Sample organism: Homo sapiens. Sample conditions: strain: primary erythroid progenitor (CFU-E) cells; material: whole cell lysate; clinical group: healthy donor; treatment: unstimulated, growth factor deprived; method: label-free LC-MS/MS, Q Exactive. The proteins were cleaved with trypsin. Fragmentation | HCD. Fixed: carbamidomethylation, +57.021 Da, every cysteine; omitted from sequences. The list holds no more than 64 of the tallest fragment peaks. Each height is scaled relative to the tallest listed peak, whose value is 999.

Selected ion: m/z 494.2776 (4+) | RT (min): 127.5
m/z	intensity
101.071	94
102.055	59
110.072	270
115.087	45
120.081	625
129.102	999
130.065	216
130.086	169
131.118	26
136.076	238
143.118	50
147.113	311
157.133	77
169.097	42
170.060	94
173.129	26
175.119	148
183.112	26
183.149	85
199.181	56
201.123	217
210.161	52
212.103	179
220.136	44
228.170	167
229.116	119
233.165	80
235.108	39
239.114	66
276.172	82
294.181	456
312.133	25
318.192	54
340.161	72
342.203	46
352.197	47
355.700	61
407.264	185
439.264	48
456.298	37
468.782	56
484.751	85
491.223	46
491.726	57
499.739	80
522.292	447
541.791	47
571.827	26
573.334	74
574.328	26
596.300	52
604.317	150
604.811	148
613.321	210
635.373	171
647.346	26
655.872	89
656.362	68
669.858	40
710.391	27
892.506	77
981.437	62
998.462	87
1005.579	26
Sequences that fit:
1. KVPNQYTHLSGLLDIFK isolated at M+1 - 90%
Mods: none; Monoisotopic mass: 1972.0782 Da; Matched intensity: 75%; Bond coverage: 11 of 16; Protein match: Rab3 GTPase-activating protein catalytic subunit (RAB3GAP1, Q15042); Protein positions: 197-213; Taxon: Homo sapiens; Measured neutral mass: 1973.081 Da (M+1 peak)
Ion assignments:
101.071	94	imm Q
102.055	59	?
110.072	270	imm H
115.087	45	?
120.081	625	imm F
129.102	999	y1-H2O
130.065	216	?
130.086	169	y1-NH3
131.118	26	?
136.076	238	imm Y
143.118	50	?
147.113	311	y1
157.133	77	?
169.097	42	?
170.060	94	?
173.129	26	internal LS-CO
175.119	148	?
183.112	26	internal LS-H2O
183.149	85	?
199.181	56	?
201.123	217	internal LS
210.161	52	b2-H2O
212.103	179	internal PN
220.136	44	b4^2
228.170	167	b2
229.116	119	internal LD
233.165	80	?
235.108	39	?
239.114	66	internal TH
276.172	82	y2-H2O
294.181	456	y2
312.133	25	?
318.192	54	y5^2
340.161	72	internal PNQ
342.203	46	internal LLD
352.197	47	internal THL
355.700	61	?
407.264	185	y3
439.264	48	b4
456.298	37	?
468.782	56	?
484.751	85	b8^2
491.223	46	?
491.726	57	?
499.739	80	?
522.292	447	y4
541.791	47	?
571.827	26	y10^2
573.334	74	?
574.328	26	?
596.300	52	?
604.317	150	b11-H2O^2
604.811	148	b11-NH3^2
613.321	210	b11^2
635.373	171	y5
647.346	26	?
655.872	89	?
656.362	68	?
669.858	40	b12^2
710.391	27	?
892.506	77	y8
981.437	62	?
998.462	87	?
1005.579	26	?